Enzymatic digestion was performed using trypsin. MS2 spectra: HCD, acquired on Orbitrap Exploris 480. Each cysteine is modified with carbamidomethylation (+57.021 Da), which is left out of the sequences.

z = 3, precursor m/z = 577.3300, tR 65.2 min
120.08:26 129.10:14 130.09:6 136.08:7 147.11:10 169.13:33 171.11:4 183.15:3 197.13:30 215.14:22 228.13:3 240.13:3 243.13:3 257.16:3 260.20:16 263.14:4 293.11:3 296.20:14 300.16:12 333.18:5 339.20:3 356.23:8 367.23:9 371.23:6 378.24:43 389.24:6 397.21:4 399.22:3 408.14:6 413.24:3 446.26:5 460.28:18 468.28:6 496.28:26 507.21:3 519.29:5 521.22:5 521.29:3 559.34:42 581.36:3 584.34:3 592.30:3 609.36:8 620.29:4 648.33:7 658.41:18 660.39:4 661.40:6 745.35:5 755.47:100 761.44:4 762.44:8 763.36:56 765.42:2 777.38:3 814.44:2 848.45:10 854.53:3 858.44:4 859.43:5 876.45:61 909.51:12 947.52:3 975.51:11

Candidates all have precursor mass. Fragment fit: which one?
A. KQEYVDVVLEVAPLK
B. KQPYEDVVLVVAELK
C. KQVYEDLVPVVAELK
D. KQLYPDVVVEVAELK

C fits best.

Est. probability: 0.99
Ions assigned:
147.11: y1
260.20: y2
389.24: y3
460.28: y4
559.34: y5
658.41: y6
755.47: y7
378.24: y7²⁺
854.53: y8
257.16: b2
356.23: b3
519.29: b4
648.33: b5
763.36: b6
876.45: b7
975.51: b8
129.10: y1-H2O
130.09: y1-NH3
371.23: y3-H2O
240.13: b2-NH3
120.08: b2-H2O²⁺
339.20: b3-NH3
745.35: b6-H2O
858.44: b7-H2O
848.45: a7
947.52: a8
169.13: VP-CO internal
171.11: VA internal
197.13: VP internal
215.14: EL-CO internal
228.13: QV internal
243.13: EL internal
263.14: VY internal
293.11: YE internal
296.20: VPV internal
300.16: VAE internal
367.23: PVVA internal
399.22: VVAE internal
408.14: YED internal
413.24: VAEL internal
496.28: PVVAE internal
507.21: VYED internal
521.22: YEDL internal
609.36: PVVAEL internal
136.08: imm. Y